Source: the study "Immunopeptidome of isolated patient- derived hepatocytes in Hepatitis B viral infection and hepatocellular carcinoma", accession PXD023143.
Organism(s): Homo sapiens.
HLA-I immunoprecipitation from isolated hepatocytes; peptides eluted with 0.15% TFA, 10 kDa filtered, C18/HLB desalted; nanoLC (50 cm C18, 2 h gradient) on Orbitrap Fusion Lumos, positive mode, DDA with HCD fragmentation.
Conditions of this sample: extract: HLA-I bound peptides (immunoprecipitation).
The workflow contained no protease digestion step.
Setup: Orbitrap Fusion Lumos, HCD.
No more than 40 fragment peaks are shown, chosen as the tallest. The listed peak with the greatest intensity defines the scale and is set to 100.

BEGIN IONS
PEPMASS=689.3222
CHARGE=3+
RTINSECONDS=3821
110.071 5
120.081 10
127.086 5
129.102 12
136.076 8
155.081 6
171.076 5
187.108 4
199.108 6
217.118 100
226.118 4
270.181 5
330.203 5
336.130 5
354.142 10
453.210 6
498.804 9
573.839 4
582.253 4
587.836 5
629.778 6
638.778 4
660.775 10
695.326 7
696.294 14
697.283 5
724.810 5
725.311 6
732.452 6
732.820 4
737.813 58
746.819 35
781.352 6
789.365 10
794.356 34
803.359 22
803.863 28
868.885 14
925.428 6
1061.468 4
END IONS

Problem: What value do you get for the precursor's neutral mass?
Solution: 2064.945 Da, i.e. (m/z − 1.00728) × 3.

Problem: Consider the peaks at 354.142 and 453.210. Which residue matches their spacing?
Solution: Spacing 99.068 -> valine (V), residue mass 99.068.

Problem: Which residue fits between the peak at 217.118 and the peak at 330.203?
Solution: The step is 113.085; leucine or isoleucine (L/I) has residue mass 113.084 and matches it.

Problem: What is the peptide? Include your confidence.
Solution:
  SEHVEDAGVHSGDATLMLPT: 99%

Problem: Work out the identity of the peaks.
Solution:
110.071,imm(H)
199.108,y2-H2O+
217.118,y2+
330.203,y3+
336.130,b3-H2O+
354.142,b3+
453.210,b4+
582.253,b5+
660.775,b13++
696.294,b14++
697.283,b6+
737.813,b15-H2O++
746.819,b15++
794.356,b16-H2O++
803.359,b16++
803.863,b16++ isotope
868.885,b17++
925.428,b18++
1061.468,b10+

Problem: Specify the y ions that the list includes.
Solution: y2 and y3.

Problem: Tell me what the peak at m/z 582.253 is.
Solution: Peak at m/z 582.253, assigned b5+: the first 5 residues (SEHVE), charge 1+.

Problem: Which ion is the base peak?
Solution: The annotation at m/z 217.118 is y2+, which stands for the last 2 residues (PT), charge 1+.